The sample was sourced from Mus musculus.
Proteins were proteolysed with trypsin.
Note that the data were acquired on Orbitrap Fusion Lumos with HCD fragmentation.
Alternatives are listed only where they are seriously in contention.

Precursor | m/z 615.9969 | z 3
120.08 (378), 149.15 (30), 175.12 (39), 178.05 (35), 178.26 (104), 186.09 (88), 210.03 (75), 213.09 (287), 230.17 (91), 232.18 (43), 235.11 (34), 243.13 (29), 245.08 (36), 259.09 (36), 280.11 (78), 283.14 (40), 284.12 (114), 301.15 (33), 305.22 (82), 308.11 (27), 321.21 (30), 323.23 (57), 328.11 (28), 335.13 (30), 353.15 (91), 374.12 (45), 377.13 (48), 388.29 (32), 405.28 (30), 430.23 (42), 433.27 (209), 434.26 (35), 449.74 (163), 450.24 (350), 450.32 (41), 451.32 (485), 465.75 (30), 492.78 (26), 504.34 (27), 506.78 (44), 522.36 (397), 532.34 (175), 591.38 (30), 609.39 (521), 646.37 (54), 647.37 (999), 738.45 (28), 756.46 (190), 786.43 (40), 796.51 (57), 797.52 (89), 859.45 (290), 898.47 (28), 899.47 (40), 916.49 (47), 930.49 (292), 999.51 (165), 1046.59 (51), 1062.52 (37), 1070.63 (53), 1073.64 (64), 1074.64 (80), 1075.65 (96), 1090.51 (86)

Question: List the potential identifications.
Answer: (tmtpro)-QVDPDAC(cam)FSAK(tmtpro) (prob. 99%)

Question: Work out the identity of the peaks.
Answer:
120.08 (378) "Imm-F", 149.15 (30) "unassigned", 175.12 (39) "unassigned", 178.05 (35) "unassigned", 178.26 (104) "unassigned", 186.09 (88) "unassigned", 210.03 (75) "unassigned", 213.09 (287) "DP internal", 230.17 (91) "unassigned", 232.18 (43) "unassigned", 235.11 (34) "FS internal", 243.13 (29) "unassigned", 245.08 (36) "unassigned", 259.09 (36) "unassigned", 280.11 (78) "C(cam)F-CO internal", 283.14 (40) "unassigned", 284.12 (114) "PDA internal", 301.15 (33) "unassigned", 305.22 (82) "intact tag", 308.11 (27) "C(cam)F internal", 321.21 (30) "unassigned", 323.23 (57) "unassigned", 328.11 (28) "DPD internal", 335.13 (30) "unassigned", 353.15 (91) "unassigned", 374.12 (45) "unassigned", 377.13 (48) "unassigned", 388.29 (32) "unassigned", 405.28 (30) "a1+", 430.23 (42) "unassigned", 433.27 (209) "b1+", 434.26 (35) "unassigned", 449.74 (163) "y5-H2O++", 450.24 (350) "unassigned", 450.32 (41) "unassigned", 451.32 (485) "y1+", 465.75 (30) "unassigned", 492.78 (26) "unassigned", 504.34 (27) "a2+", 506.78 (44) "unassigned", 522.36 (397) "y2+", 532.34 (175) "b2+", 591.38 (30) "y3-H2O+", 609.39 (521) "y3+", 646.37 (54) "unassigned", 647.37 (999) "b3+", 738.45 (28) "y4-H2O+", 756.46 (190) "y4+", 786.43 (40) "unassigned", 796.51 (57) "unassigned", 797.52 (89) "unassigned", 859.45 (290) "b5+", 898.47 (28) "y5-H2O+", 899.47 (40) "unassigned", 916.49 (47) "y5+", 930.49 (292) "b6+", 999.51 (165) "unassigned", 1046.59 (51) "unassigned", 1062.52 (37) "a7+", 1070.63 (53) "unassigned", 1073.64 (64) "unassigned", 1074.64 (80) "unassigned", 1075.65 (96) "unassigned", 1090.51 (86) "b7+"